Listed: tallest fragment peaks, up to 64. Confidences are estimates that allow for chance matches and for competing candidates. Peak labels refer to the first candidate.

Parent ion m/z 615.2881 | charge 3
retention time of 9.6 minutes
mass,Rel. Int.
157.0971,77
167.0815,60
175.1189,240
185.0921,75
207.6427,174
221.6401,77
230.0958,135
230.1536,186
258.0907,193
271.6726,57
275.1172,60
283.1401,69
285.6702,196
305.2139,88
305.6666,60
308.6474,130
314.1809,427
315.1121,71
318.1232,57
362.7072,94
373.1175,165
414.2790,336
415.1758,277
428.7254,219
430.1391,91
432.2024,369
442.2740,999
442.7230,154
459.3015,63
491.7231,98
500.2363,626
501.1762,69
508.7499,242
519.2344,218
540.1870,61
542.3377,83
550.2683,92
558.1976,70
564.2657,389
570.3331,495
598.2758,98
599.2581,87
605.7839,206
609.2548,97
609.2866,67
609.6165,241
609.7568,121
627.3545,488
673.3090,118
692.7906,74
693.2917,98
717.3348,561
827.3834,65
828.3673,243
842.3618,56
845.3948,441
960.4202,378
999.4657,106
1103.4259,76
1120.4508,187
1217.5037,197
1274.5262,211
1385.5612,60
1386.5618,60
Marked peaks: 175.1189 y1 +R; 432.2024 y3 +PC(+57.02); 519.2344 y4 +S; 308.6474 y5(2+) +P; 717.3348 y6 +T; 845.3948 y7 +Q; 960.4202 y8 +D; 1120.4508 y9 +C(+57.02); 1217.5037 y10 +P; 609.2548 y10(2+); 1274.5262 y11 +G; 442.2740 b1 +(+304.21)-H; 221.6401 b1(2+); 570.3331 b2 +Q; 285.6702 b2(2+); 627.3545 b3 +G; 314.1809 b3(2+); 362.7072 b4(2+) +P; 442.7230 b5(2+) +C(+57.02); 999.4657 b6 +D; 500.2363 b6(2+); 564.2657 b7(2+) +Q; 318.1232 y2-NH3; 415.1758 y3-NH3; 598.2758 y5-H2O; 599.2581 y5-NH3; 827.3834 y7-H2O; 828.3673 y7-NH3; 1103.4259 y9-NH3; 1385.5612 y12-NH3; 692.7906 y12-H2O(2+); 305.6666 b3-NH3(2+); 491.7231 b6-NH3(2+); 605.7839 b8-H2O(2+); 414.2790 a1; 542.3377 a2; 609.2866 parent-H2O(3+); 609.6165 parent-NH3(3+); 157.0971 int. PS-CO; 167.0815 int. PS-H2O; 185.0921 int. PS; 230.0958 int. PC(+57.02)-CO; 258.0907 int. PC(+57.02); 283.1401 int. QGP; 315.1121 int. GPC(+57.02); 373.1175 int. PC(+57.02)D; 430.1391 int. GPC(+57.02)D; 501.1762 int. PC(+57.02)DQ; 305.2139 whole tag; 609.7568 y10(2+) M+1; 693.2917 y12-H2O(2+) M+1; 1386.5618 y12-NH3 M+1
First choice: (+304.21)-HQGPC(+57.02)DQTPSPC(+57.02)R (99%)
Elemental formula: C68[13C]7H119N23[15N]2O25S2; Precursor error: -0.1 ppm; Bond coverage: 11 of 12; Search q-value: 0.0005; Protein match: Agrin (Agrn, A2ASQ1); Residues: 352-364; Species: Mus musculus; Neutral mass: 1842.842 Da; Order not fixed by the main ion series: P11-C12

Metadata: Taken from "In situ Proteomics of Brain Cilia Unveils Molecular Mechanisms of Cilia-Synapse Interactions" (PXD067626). The analysed material came from Mus musculus. Recorded for this sample: extract: streptavidin-enriched biotinylated proteins; fraction: fraction 4. Protein digestion was performed with trypsin. Frag. method: HCD.